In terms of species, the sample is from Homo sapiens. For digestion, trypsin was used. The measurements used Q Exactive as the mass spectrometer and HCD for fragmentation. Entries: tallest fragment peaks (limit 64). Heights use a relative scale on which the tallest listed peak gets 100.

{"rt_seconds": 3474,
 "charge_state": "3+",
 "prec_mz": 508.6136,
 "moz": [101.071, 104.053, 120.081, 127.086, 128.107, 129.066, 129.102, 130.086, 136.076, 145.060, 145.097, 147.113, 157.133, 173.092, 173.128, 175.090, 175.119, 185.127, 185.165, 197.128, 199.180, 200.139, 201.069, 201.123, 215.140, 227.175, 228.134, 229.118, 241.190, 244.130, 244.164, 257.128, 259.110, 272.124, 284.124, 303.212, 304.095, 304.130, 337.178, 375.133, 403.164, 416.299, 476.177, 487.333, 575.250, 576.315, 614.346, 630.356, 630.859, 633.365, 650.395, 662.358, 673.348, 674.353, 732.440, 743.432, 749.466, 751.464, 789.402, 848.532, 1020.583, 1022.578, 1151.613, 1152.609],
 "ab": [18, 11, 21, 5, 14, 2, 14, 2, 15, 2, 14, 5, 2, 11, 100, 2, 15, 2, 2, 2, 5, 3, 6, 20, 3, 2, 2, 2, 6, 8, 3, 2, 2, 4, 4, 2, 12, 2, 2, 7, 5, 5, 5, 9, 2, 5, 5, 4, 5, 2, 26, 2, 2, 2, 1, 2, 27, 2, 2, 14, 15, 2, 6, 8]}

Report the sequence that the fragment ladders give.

From precursor m/z 508.6136 and charge 3+, the neutral mass comes to 1522.819 Da.

Stepping through the y ions from the C-terminus, beginning from water plus a proton (19.018):
y1 175.119: +156.101 = R
y2 303.212: +128.093 = K
y3 416.299: +113.087 = L/I
y4 487.333: +71.034 = A
y5 650.395: +163.062 = Y
y6 749.466: +99.071 = V
y7 848.532: +99.066 = V
y8 1020.583: +172.051 = D(+57.02)
y9 1151.613: +131.030 = M
From the final y ion to the full peptide (MH+): 372.21 = an unresolved gap

That gives <372.21>MD[Carbamidomethyl]VVYALKR; these steps do not settle the rest. Leu and Ile weigh the same, so both are written L.

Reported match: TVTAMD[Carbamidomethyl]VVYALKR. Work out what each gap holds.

372.21 = TVTA (calculated 372.201)
Total: 1522.818 Da calculated, 1522.819 Da from the precursor.

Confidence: fairly high
Peak assignments: {"a2": 173.128, "y6": 749.466, "y5": 650.395, "b2": 201.123, "y8": 1020.583, "y1": 175.119, "imm(Y)": 136.076, "internal-TA-CO": 145.097, "y7": 848.532, "internal-MD[Carbamidomethyl]": 304.095, "imm(M)": 104.053, "internal-TA": 173.092, "y4": 487.333, "internal-D[Carbamidomethyl]V-CO": 244.130, "y9 13C": 1152.609, "internal-AMD[Carbamidomethyl]": 375.133, "y9": 1151.613, "internal-TAMD[Carbamidomethyl]": 476.177, "y9++": 576.315, "y3": 416.299, "internal-MD[Carbamidomethyl]V": 403.164, "internal-D[Carbamidomethyl]V": 272.124, "y3-NH3++": 200.139, "y11++": 662.358, "internal-TAM": 304.130, "internal-AL-CO": 157.133, "internal-AL": 185.127, "y5-NH3": 633.365, "y2": 303.212, "y6-NH3": 732.440}